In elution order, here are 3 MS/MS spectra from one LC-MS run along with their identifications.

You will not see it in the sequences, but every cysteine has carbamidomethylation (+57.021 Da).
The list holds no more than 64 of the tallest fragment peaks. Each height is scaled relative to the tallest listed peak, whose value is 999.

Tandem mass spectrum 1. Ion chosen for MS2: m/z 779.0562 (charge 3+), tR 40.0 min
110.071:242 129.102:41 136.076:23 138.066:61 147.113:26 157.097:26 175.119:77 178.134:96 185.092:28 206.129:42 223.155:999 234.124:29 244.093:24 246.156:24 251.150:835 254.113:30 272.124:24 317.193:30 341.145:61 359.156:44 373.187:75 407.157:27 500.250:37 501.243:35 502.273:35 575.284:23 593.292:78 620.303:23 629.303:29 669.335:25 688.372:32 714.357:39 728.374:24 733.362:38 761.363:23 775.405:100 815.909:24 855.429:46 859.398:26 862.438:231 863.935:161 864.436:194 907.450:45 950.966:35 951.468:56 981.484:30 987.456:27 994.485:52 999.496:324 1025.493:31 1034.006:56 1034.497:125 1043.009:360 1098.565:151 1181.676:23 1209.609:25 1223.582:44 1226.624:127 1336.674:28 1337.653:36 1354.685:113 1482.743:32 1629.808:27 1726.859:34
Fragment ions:
y1+: 175.12
y2+: 246.16
y3+: 317.19
y5+: 502.27
y7+: 688.37
y8+: 775.41
y9+: 862.44
y10+: 999.50
y10++: 500.25
y11+: 1098.57
y12+: 1226.62
y13+: 1354.69
y14+: 1482.74
y15+: 1629.81
y16+: 1726.86
y16++: 863.94
y17++: 907.45
y18++: 950.97
y19++: 994.49
y20++: 1043.01
b2+: 251.15
b9+: 981.48
b12+: 1336.67
y13-NH3+: 1337.65
y13-NH3++: 669.34
y14-NH3++: 733.36
y16-NH3++: 855.43
y20-H2O++: 1034.01
y20-NH3++: 1034.50
b16-NH3++: 859.40
a2+: 223.16
internal-PS-CO: 157.10
internal-PS: 185.09
internal-PSS-H2O: 254.11
internal-PSS: 272.12
internal-PSSS: 359.16
internal-PFQ: 373.19
internal-PFQQ: 501.24
internal-PFQQQ: 629.30
internal-PFQQQV: 728.37
Imm-H: 110.07
y16++ iso1: 864.44
y18++ iso1: 951.47
Top hit: HLPSSSPFQQQVHSSSVNAAAR
P(correct): 0.99
Other candidates: none found
Molecular formula: C99H155N33O33
Error: +0.1 ppm
Species: Homo sapiens
Precursor neutral mass: 2334.147 Da

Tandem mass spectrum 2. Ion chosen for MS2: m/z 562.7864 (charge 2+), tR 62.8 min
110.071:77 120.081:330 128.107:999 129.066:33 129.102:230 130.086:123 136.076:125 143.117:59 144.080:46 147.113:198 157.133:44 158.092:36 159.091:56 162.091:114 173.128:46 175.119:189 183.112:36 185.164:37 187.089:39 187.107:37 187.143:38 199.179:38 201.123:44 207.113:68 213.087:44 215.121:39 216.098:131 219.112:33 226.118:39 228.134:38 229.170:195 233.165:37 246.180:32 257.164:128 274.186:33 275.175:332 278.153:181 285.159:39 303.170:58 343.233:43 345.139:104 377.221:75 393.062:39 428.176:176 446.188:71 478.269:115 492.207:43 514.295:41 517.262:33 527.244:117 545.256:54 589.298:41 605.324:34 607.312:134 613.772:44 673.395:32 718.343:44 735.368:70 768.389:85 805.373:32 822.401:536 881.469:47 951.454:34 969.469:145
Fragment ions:
y1+: 147.11
y2+: 278.15
y3+: 377.22
y4+: 478.27
y5+: 607.31
y6+: 735.37
y7+: 822.40
y8+: 969.47
b2+: 303.17
y1-H2O+: 129.10
y1-NH3+: 130.09
y5-H2O+: 589.30
y6-NH3+: 718.34
y7-NH3+: 805.37
y8-H2O+: 951.45
b2-H2O+: 285.16
a1+: 128.11
a2+: 275.18
internal-TV-CO: 173.13
internal-TV-H2O: 183.11
internal-TV: 201.12
internal-SQ: 216.10
internal-SQE: 345.14
internal-SQET: 446.19
internal-FSQE: 492.21
Imm-F: 120.08
Top hit: (ac)-LFSQETVMK
P(correct): 0.99
Other candidates: none found
Molecular formula: C50H81N11O16S
Error: -0.1 ppm
Species: Homo sapiens
Precursor neutral mass: 1123.558 Da

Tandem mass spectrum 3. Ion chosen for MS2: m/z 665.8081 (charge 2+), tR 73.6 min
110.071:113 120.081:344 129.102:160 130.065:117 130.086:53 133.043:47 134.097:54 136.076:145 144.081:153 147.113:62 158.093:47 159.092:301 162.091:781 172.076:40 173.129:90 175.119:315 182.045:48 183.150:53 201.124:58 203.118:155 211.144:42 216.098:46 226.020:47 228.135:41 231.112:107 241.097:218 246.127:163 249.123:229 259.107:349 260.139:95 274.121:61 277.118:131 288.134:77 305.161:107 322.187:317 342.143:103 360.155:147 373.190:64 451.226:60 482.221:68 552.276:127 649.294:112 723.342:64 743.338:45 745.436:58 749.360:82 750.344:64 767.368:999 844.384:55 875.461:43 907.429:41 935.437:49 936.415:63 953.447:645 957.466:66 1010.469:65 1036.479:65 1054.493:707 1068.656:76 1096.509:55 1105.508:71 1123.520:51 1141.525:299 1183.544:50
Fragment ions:
y1+: 175.12
y2+: 322.19
y3+: 451.23
y4+: 552.28
y6+: 767.37
y7+: 953.45
y8+: 1054.49
y9+: 1141.53
b2+: 277.12
y1-NH3+: 158.09
y2-NH3+: 305.16
y5-NH3+: 649.29
y6-H2O+: 749.36
y6-NH3+: 750.34
y7-H2O+: 935.44
y7-NH3+: 936.42
y8-H2O+: 1036.48
y9-H2O+: 1123.52
b2-H2O+: 259.11
b3-H2O+: 360.16
a1+: 162.09
a2+: 249.12
internal-TN: 216.10
internal-TW-CO: 260.14
internal-TW: 288.13
Imm-F: 120.08
Imm-W: 159.09
Top hit: (ac)-FSTWTNTEFR
P(correct): 0.99
Other candidates: none found
Molecular formula: C61H83N15O19
Error: +2.0 ppm
Species: Homo sapiens
Precursor neutral mass: 1329.602 Da

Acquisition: This one is from Homo sapiens. Recorded for this sample: clinical group: histologically normal; time: adult; material: ovary; extract: SDS-PAGE gel protein fractionation; method: gel fractionation, LTQ Orbitrap Elite; fraction: 16. For digestion, trypsin was used. Fragmentation was done with HCD.